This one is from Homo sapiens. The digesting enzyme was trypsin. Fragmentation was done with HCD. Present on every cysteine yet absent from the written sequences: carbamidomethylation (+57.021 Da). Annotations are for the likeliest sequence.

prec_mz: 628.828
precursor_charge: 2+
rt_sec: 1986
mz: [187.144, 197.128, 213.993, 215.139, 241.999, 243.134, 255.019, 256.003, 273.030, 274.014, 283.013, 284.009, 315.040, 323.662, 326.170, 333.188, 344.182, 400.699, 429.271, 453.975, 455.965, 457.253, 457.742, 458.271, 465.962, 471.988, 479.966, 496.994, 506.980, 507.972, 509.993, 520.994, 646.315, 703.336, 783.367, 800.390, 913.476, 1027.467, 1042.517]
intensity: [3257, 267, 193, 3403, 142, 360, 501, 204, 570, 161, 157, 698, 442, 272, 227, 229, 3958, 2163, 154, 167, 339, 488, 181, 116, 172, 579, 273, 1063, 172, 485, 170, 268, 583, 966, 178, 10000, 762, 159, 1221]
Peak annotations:
mz,ion
333.188,y3
646.315,y6
323.662,y6++
703.336,y7
800.390,y8
400.699,y8++
913.476,y9
1042.517,y10
215.139,b2
344.182,b3
783.367,y8-NH3
197.128,b2-H2O
326.170,b3-H2O
187.144,a2
243.134,internal LE
What it could be:
1. TLELPGPSETGR | 99%
Molecular formula: C53H89N15O20 | Explained intensity: 78% | Cleavages seen: 6 of 11 | Source protein: Zinc finger and BTB domain-containing protein 44 (ZBTB44, Q8NCP5) | Location: 253-264 | Protein's organism: Homo sapiens | Measured neutral mass: 1255.641 Da | Residues whose order the peaks leave open: T1-L2, P7-E9, T10-R12